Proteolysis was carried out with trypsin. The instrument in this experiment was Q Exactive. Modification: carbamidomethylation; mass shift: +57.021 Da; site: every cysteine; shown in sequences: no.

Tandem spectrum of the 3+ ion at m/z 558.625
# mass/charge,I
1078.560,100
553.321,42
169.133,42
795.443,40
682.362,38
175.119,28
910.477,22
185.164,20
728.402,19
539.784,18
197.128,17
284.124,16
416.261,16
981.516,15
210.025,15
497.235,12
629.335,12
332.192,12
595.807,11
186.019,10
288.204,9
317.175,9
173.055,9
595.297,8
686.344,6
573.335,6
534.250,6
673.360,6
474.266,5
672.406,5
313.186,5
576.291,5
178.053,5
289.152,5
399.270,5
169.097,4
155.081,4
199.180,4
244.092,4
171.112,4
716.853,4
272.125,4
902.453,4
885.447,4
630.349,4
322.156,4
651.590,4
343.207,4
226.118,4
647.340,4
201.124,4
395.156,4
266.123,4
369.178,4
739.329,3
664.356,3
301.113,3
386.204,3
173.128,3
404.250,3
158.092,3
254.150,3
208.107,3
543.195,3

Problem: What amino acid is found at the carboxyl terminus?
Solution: Arginine [R].

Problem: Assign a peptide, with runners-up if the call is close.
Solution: VPVGDQPADIEHQIR (confident, 99%)

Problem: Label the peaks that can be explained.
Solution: 1078.560 y_9 | 553.321 y_4 | 169.133 a_2 | 795.443 y_6 | 682.362 y_5 | 175.119 y_1 | 910.477 y_7 | 539.784 y_9++ | 197.128 b_2 | 284.124 internal-PAD | 416.261 y_3 | 981.516 y_8 | 497.235 internal-PVGDQ | 288.204 y_2 | 173.055 internal-GD | 595.297 y_10-NH3++ | 169.097 internal-PA | 244.092 internal-DQ | 272.125 internal-VGD | 226.118 internal-QP | 266.123 internal-HQ | 369.178 internal-PVGD | 664.356 y_5-H2O | 301.113 internal-GDQ | 158.092 y_1-NH3 | 254.150 internal-PVG

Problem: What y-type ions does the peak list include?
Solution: y1, y2, y3, y4, y5, y6, y7, y8 and y9.